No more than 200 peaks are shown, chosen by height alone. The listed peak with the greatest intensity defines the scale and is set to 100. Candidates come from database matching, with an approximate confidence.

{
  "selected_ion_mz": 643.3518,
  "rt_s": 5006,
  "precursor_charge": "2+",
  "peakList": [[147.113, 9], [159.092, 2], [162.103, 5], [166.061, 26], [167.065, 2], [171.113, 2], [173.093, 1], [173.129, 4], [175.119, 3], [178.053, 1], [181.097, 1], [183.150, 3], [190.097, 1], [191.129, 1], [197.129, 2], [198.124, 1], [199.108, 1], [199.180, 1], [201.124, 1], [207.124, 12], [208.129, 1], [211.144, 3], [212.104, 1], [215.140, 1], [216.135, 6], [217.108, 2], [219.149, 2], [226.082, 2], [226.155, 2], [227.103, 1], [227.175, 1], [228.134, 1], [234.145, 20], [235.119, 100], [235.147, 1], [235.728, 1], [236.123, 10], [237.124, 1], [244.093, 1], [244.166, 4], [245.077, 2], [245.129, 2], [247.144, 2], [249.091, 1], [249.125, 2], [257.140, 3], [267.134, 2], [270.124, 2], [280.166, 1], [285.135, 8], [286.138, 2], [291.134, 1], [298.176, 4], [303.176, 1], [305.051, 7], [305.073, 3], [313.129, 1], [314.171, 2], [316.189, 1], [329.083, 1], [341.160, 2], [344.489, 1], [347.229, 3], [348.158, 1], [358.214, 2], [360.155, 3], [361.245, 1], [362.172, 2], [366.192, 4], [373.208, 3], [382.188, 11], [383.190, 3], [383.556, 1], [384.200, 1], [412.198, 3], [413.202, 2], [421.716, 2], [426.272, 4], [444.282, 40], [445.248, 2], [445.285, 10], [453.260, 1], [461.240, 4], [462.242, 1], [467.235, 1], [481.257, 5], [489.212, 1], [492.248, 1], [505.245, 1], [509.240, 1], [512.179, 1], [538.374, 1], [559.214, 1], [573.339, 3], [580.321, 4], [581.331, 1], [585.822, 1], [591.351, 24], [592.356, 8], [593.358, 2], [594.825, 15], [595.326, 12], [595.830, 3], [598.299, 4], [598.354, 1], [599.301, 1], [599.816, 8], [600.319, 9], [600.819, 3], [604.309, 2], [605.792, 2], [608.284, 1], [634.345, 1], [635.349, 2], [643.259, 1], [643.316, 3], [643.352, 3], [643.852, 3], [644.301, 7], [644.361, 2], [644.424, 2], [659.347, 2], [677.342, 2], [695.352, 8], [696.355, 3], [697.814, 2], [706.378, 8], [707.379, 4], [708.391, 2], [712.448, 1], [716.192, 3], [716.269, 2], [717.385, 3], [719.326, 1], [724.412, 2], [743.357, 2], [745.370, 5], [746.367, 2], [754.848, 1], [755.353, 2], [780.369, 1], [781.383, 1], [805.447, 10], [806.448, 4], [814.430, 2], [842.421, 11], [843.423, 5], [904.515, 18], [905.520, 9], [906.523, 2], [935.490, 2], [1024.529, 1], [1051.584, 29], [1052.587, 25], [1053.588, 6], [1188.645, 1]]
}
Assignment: PHFVVDFPLSK
Est. probability: 99%
Modified residues: none | Elemental formula: C63H92N14O15 | Error: +1.9 ppm | Species: Mus musculus | Neutral mass: 1284.689 Da | Cleavage: one end was not made by the enzyme | Order not fixed by the main ion series: none
Peak annotations: y1 147.113, y2 234.145, y3 347.229, y4 444.282, y5 591.351, y6 706.378, y7 805.447, y8 904.515, y9 1051.584, y10 1188.645, y10 2+ 594.825, b2 235.119, b3 382.188, b4 481.257, b5 580.321, b6 695.352, b7 842.421, b7 2+ 421.716, y2-H2O 216.135, y4-H2O 426.272, y5-H2O 573.339, y10-H2O 2+ 585.822, b2-H2O 217.108, b6-H2O 677.342, b8-H2O 2+ 461.240, a2 207.124, a4 453.260, a7 814.430, precursor-H2O 2+ 634.345, precursor 2+ 643.352, internal LS-CO 173.129, internal PL-CO 183.150, internal LS 201.124, internal PL 211.144, internal FV-CO 219.149, internal FP 245.129, internal FV 247.144, internal HF-CO 257.140, internal PLS-H2O 280.166, internal HF 285.135, internal PLS 298.176, internal VVD 314.171, internal FPL 358.214, internal DFP 360.155, internal VDF 362.172, internal HFV 384.200, internal FPLS 445.248, a2 iso1 208.129, y2 iso1 235.147, b2 iso1 236.123, b2 iso2 237.124, internal HF iso1 286.138, b3 iso1 383.190, y4 iso1 445.285, y5 iso1 592.356, y5 iso2 593.358, y10 2+ iso1 595.326, y10 2+ iso2 595.830, precursor 2+ iso1 643.852, b6 iso1 696.355, y6 iso1 707.379, y7 iso1 806.448, b7 iso1 843.423, y8 iso1 905.520, y8 iso2 906.523, y9 iso1 1052.587, y9 iso2 1053.588

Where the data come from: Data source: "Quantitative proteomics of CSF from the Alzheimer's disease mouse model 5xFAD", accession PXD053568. Material from Mus musculus was analysed. Recorded for this sample: material: cerebrospinal fluid. Proteins were subjected to digestion with trypsin. Acquisition details: instrument Q Exactive HF, fragmentation HCD.